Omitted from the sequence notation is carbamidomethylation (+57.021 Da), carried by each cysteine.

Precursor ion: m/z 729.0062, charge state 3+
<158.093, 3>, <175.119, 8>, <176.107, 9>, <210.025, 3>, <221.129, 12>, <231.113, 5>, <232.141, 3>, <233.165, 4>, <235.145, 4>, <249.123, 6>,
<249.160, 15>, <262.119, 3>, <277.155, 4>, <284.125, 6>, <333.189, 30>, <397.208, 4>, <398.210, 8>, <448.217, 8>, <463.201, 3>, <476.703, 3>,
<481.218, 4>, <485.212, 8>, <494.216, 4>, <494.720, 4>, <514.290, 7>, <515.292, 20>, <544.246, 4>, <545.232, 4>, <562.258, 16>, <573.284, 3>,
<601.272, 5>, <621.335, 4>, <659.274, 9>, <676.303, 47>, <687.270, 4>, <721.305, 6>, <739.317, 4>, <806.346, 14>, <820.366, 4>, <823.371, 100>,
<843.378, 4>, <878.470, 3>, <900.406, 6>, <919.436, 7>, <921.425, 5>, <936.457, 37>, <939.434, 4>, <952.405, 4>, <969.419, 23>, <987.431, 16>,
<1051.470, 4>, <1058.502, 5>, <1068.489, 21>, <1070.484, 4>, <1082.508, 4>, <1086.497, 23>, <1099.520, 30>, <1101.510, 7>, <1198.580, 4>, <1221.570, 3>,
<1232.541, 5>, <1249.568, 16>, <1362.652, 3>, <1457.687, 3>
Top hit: FTASGHQNGSVYIFNNDTGR (99%)
Modified residues: none
Calculated mass: 2183.9984 Da
Precursor mass error: -0.8 ppm
Matched intensity: 79%
Bonds covered: 14 of 19
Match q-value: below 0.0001
Source protein: EML-like second beta-propeller domain-containing protein (FUG_LOCUS355995, A0A4U9FHQ4)
Location: 170-189
Stretches of unproven order: F1-T2, A3-H6, Q7-N8
What each peak is:
175.119	y(1) +R
232.141	y(2) +G
333.189	y(3) +T
448.217	y(4) +D
562.258	y(5) +N
676.303	y(6) +N
823.371	y(7) +F
936.457	y(8) +I
1099.520	y(9) +Y
1198.580	y(10) +V
249.123	b(2) +FT
601.272	b(6)
843.378	b(8) +QN
900.406	b(9) +G
987.431	b(10) +S
494.216	b(10)(2+)
1086.497	b(11) +V
1249.568	b(12) +Y
1362.652	b(13) +I
158.093	y(1)-NH3
544.246	y(5)-H2O
545.232	y(5)-NH3
659.274	y(6)-NH3
806.346	y(7)-NH3
919.436	y(8)-NH3
231.113	b(2)-H2O
969.419	b(10)-H2O
485.212	b(10)-H2O(2+)
1068.489	b(11)-H2O
1232.541	b(12)-NH3
221.129	a(2)
573.284	a(6)
1058.502	a(11)
1221.570	a(12)
249.160	YI-CO internal
262.119	FN internal
277.155	YI internal
494.720	b(10)(2+) 13C

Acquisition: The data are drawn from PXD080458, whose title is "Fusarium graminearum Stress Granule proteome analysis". Sample source (organism): Fusarium graminearum. Sample details: extract: stress granule-enriched fraction. The sample was digested using trypsin. The experiment used Q Exactive as its mass spectrometer.